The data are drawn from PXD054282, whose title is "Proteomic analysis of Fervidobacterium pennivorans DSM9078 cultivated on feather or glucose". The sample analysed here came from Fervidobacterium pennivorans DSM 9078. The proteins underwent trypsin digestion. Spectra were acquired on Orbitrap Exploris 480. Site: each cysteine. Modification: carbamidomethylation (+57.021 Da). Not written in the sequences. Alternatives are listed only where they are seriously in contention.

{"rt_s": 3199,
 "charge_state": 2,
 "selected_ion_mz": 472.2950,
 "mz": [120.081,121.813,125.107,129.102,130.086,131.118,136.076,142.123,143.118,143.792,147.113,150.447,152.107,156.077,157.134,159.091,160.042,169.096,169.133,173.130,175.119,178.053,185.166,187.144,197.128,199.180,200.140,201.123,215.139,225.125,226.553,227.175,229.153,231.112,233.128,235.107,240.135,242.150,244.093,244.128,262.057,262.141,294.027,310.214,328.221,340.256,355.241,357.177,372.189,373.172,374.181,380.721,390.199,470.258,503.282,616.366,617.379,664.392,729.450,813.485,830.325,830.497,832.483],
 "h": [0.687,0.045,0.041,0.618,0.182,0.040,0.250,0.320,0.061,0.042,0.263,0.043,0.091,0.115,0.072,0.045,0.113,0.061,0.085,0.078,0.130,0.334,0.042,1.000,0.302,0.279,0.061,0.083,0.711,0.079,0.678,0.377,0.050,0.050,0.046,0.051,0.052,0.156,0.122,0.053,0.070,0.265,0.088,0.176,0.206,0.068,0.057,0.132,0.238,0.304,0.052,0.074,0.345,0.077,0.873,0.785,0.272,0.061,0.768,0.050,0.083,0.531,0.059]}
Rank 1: ITIILQDK [high]
Molecular formula: C43H78N10O13 | Calculated monoisotopic mass: 942.5750 Da | Intensity explained: 65% | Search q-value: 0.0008
Assigned peaks: 129.10 (y_1-H2O) | 130.09 (y_1-NH3) | 147.11 (y_1) | 187.14 (a_2) | 197.13 (b_2-H2O) | 199.18 (int. II-CO) | 215.14 (b_2) | 227.18 (int. II) | 242.15 (int. LQ) | 244.09 (int. QD) | 244.13 (y_2-H2O) | 262.14 (y_2) | 310.21 (b_3-H2O) | 328.22 (b_3) | 340.26 (int. IIL) | 357.18 (int. LQD) | 372.19 (y_3-H2O) | 373.17 (y_3-NH3) | 390.20 (y_3) | 470.26 (int. ILQD) | 503.28 (y_4) | 616.37 (y_5) | 729.45 (y_6) | 830.50 (y_7)